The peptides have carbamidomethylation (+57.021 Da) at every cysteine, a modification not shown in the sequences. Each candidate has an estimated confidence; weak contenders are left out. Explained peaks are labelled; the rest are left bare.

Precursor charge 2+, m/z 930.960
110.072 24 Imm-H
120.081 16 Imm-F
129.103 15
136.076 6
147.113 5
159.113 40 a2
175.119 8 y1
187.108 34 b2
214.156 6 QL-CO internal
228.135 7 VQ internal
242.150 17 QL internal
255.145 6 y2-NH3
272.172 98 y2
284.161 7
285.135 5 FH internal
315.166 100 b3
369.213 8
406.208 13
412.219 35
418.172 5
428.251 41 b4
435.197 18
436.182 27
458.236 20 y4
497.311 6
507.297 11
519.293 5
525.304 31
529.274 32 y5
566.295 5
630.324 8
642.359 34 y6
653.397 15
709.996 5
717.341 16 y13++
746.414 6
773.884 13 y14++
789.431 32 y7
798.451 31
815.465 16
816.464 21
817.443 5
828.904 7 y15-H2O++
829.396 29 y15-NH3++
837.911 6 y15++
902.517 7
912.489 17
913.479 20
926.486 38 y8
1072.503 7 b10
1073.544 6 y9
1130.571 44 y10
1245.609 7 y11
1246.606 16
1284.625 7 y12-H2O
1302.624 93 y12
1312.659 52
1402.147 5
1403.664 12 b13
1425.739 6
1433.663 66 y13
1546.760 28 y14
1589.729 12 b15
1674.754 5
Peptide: SVQLMGN[Deamidated]GFHFLAGEPR
Probability: 0.99
Bonds covered: 14 of 16
Organism: Homo sapiens
Observed mass: 1859.905 Da
Order taken from the database: S1-V2, G14-E15

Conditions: The sample comes from Homo sapiens. Fragmentation type: HCD.